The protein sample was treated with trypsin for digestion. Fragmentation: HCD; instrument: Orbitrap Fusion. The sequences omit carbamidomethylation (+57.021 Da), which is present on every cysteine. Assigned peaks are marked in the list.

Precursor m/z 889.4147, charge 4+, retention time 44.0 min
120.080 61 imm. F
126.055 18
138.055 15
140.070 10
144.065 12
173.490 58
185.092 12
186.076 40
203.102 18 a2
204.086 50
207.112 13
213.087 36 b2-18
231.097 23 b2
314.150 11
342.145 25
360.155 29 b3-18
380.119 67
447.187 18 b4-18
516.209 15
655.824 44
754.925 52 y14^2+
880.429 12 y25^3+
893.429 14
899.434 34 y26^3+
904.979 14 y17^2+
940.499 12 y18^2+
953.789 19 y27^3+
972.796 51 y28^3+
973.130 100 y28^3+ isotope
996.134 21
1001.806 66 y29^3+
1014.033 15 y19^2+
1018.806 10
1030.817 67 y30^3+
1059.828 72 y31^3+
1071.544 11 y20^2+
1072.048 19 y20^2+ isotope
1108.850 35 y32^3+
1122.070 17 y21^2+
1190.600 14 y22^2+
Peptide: ETFSSSGYGGSDHTDFAANDGGQRLP(+15.99)GKGWIAPR (prob. 30%)